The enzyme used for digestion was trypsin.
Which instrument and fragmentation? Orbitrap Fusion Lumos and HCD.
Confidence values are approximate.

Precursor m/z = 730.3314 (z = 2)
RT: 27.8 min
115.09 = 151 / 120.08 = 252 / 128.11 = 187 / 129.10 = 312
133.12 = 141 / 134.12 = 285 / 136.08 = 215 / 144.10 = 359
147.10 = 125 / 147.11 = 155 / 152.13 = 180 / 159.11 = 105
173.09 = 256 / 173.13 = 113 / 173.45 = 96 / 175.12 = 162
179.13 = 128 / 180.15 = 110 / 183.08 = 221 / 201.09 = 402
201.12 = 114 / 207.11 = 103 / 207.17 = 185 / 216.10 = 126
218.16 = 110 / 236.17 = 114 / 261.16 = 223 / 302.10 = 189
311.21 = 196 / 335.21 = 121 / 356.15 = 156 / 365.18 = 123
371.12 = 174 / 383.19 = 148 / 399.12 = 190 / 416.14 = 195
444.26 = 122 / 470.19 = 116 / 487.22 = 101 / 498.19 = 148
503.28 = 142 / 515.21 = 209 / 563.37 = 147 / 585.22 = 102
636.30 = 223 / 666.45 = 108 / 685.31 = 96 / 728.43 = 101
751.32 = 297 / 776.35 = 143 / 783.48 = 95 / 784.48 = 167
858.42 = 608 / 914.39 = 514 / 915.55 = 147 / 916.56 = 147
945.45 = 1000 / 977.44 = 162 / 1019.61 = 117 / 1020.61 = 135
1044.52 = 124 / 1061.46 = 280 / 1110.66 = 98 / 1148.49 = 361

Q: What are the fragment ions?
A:
* 129.10 = y(1)-H2O+
* 147.11 = y(1)+
* 261.16 = y(2)+
* 302.10 = b(3)+
* 356.15 = internal-PEE
* 399.12 = b(4)-NH3+
* 416.14 = b(4)+
* 487.22 = a(5)+
* 498.19 = b(5)-NH3+
* 503.28 = y(4)+
* 515.21 = b(5)+
* 585.22 = b(6)-NH3+
* 858.42 = y(7)+
* 945.45 = y(8)+
* 1044.52 = y(9)+

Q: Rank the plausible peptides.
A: N[Deamidated]GENVSPEELENK
Estimated confidence: 0.90

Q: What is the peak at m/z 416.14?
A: The annotation at m/z 416.14 is b(4)+, which stands for the first 4 residues (NGEN), charge 1+.

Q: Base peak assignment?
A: The m/z 945.45 peak is y(8)+, meaning the last 8 residues (SPEELENK), charge 1+.

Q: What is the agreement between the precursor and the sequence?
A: Theoretical m/z = 730.3310, thus error = +0.6 ppm.

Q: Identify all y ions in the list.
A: y1, y2, y4, y7, y8 and y9.